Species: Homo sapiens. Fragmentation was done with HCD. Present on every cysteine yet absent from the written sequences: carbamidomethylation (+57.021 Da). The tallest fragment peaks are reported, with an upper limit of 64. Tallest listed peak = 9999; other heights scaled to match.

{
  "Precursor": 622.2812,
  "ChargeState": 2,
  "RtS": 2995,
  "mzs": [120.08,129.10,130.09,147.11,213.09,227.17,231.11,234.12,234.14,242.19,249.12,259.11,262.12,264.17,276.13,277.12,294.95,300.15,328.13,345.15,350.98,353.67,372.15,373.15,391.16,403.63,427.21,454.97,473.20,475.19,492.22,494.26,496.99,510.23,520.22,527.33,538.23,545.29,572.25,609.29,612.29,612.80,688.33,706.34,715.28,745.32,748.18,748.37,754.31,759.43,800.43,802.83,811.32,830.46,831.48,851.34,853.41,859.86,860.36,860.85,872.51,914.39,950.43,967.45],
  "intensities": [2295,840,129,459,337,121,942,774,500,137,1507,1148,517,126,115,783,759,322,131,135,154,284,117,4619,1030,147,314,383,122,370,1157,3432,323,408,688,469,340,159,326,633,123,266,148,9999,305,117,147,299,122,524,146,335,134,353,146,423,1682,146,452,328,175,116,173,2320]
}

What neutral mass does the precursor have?
1242.548 Da, the result of (m/z minus 1.00728) times 2.

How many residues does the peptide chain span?
Residues: 10.

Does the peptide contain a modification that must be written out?
No modifications to list.

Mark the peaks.
y_1 +K 147.11
y_2 +S 234.14
y_4 +PY 494.26
y_5 +D 609.29
y_6 +P 706.34
y_6^2 353.67
y_7 +F 853.41
y_7^2 427.21
y_8 +N 967.45
b_2 +EF 277.12
b_3 +N 391.16
b_4 +F 538.23
y_1-18 129.10
y_1-17 130.09
y_6-18 688.33
b_2-18 259.11
b_3-18 373.15
b_4-18 520.22
a_2 249.12
a_4 510.23
int. PD 213.09
int. FN-28 234.12
int. FN 262.12
imm(F) 120.08

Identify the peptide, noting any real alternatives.
EFNFPDPYSK [99%]

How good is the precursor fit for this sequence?
Theory gives m/z 622.2851; the error is then -6.3 ppm.

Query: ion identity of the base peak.
The ion y_6 accounts for m/z 706.34: the last 6 residues (PDPYSK), charge 1+.

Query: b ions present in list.
b2, b3 and b4.